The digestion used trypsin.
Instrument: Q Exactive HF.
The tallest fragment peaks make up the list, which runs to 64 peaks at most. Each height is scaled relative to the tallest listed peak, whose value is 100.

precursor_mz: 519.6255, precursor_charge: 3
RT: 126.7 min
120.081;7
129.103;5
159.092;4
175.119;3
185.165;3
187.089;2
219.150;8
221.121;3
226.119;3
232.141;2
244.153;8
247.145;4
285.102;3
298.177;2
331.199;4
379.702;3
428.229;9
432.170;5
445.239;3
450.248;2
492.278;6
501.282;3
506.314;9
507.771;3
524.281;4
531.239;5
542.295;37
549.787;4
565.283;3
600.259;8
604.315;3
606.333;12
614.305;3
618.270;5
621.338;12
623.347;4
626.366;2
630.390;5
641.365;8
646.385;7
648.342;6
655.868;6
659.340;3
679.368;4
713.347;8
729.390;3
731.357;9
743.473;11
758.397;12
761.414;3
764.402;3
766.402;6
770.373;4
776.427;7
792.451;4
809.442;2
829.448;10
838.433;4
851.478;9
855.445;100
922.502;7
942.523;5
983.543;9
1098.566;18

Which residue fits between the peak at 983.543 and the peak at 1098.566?
Gap: 115.023 | Match: aspartate (D) | Residue mass: 115.027

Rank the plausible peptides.
VFVLDKPHDLFAR, 0.99

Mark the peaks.
120.081 Imm-F, 175.119 y1, 219.150 a2, 247.145 b2, 379.702 y6^2, 428.229 y7^2, 492.278 y8^2, 506.314 y4, 549.787 y9^2, 604.315 y5-NH3, 606.333 y10^2, 621.338 y5, 655.868 y11^2, 758.397 y6, 838.433 y7-NH3, 855.445 y7, 983.543 y8, 1098.566 y9
Apparently also in the isolation window: M(ox)HFVSLWVPNSPK, 3+, precursor 519.94. Ions: 285.102 b2, 331.199 y3, 432.170 b3, 445.239 y4, 531.239 b4, 542.295 y5, 618.270 b5, 641.365 y6, 731.357 b6